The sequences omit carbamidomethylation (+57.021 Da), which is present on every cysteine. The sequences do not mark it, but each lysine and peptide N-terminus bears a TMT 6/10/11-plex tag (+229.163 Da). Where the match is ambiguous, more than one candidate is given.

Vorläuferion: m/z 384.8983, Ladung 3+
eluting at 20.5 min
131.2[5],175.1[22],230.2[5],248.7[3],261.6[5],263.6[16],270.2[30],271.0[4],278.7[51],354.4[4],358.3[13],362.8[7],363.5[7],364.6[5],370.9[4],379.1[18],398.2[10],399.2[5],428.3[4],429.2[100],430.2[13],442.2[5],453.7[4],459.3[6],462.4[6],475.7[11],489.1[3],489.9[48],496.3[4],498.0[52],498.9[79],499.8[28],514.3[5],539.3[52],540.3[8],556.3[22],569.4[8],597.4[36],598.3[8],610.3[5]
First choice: QAPAPQRR (confident, 98%)
Molecular formula: C46[13C]4H86N17[15N]O13
Monoisotopic mass: 1151.6726 Da
Intensity explained: 53%
Bonds covered: 6 of 7
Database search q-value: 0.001
Source protein: Phycobiliprotein ApcE (apcE, B1X3X8)
Precursor neutral mass: 1151.673 Da
Order taken from the database: Q6-R7
Peak identities:
175.1: y1
459.3: y3
230.2: y3(2+)
556.3: y4
278.7: y4(2+)
362.8: y6(2+)
398.2: y7(2+)
358.3: b1
429.2: b2
263.6: b3(2+)
597.4: b4
489.9: b7(2+)
610.3: y5-17
379.1: p-18(3+)
430.2: b2 isotope
598.3: b4 isotope

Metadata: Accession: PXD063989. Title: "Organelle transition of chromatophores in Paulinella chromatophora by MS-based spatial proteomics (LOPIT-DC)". organism=Paulinella chromatophora. Recorded for this sample: material: cells; channels: 10 differential centrifugation fractions plus whole cell lysate. Proteins were digested with trypsin. The fragmentation method was CID, and the measurements were made on Orbitrap Fusion Lumos. Fragment m/z values are accurate only to about 0.5.